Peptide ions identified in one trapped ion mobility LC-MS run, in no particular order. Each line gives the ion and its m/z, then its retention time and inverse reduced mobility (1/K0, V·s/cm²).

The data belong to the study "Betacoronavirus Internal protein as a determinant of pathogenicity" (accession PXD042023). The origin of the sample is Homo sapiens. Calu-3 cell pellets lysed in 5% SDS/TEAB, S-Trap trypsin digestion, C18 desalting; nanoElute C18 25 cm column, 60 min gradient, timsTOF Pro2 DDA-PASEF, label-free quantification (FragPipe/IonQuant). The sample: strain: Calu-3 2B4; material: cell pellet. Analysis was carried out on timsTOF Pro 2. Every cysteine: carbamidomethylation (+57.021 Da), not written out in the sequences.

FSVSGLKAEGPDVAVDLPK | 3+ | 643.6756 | 40.5 min | 0.884
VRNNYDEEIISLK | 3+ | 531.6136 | 30.5 min | 0.819
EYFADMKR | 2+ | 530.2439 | 18.4 min | 0.854
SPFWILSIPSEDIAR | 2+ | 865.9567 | 53.1 min | 1.085
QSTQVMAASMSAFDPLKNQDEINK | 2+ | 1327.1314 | 41.6 min | 1.396
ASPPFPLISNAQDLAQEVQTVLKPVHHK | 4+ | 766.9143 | 51.9 min | 0.973
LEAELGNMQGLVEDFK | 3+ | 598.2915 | 47.5 min | 0.857
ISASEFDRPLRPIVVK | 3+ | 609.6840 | 34.4 min | 0.961
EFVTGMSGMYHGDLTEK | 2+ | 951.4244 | 35.4 min | 1.149
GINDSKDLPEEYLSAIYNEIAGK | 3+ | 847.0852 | 54.1 min | 0.952
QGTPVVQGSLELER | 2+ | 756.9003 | 32.4 min | 1.025
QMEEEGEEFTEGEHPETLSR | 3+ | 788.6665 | 28.5 min | 1.040
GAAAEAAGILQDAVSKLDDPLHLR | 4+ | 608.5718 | 51.5 min | 0.902
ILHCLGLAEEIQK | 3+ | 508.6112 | 32.9 min | 0.843
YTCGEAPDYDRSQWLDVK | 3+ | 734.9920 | 34.3 min | 0.944
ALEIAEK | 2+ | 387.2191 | 15.2 min | 0.730
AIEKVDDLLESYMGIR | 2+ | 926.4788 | 47.5 min | 1.152
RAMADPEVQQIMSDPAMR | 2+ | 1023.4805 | 36.3 min | 1.178
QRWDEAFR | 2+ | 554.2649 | 22.8 min | 0.872
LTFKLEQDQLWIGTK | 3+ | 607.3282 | 43.4 min | 0.810
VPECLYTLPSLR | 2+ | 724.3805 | 42.2 min | 1.004
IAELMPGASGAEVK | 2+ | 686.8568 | 31.2 min | 0.998
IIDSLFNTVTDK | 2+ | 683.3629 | 41.4 min | 0.982